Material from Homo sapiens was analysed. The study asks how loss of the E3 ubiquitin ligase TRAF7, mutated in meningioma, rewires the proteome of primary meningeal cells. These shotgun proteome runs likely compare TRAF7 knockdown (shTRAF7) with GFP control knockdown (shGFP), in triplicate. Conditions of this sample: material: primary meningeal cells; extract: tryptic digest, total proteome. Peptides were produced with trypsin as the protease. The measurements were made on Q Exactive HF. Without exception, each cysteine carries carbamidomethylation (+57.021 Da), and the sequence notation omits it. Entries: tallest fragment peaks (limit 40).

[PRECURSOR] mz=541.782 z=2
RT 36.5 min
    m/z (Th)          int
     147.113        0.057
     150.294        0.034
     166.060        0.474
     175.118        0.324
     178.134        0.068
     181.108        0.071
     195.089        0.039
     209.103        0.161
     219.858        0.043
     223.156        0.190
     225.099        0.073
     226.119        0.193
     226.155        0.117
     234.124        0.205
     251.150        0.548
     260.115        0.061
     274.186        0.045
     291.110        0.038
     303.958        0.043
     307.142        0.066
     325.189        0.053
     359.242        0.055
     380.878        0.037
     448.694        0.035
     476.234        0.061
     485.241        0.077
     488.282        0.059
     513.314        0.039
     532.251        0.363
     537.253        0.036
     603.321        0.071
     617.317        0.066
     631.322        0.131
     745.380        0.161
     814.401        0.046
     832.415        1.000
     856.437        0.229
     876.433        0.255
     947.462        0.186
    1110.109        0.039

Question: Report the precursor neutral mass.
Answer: 1081.549 Da [(m/z − 1.00728) × 2].

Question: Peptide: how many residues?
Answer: Its length is 9 residues.

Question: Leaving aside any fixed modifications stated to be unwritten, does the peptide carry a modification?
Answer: No, none to report.

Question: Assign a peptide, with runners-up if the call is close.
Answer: {"IHSQEEALR": "confident, 99%"}

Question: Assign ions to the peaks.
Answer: y1 (175.118); a2 (223.156); internal-HS (225.099); b2 (251.150); y3 (359.242); y8-H2O++ (476.234); y8++ (485.241); y4 (488.282); y5 (617.317); y6 (745.380); y7-H2O (814.401); y7 (832.415)

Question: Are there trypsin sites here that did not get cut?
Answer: None present.

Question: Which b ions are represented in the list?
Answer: b2.

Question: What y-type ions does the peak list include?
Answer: y1, y3, y4, y5, y6, y7 and y8.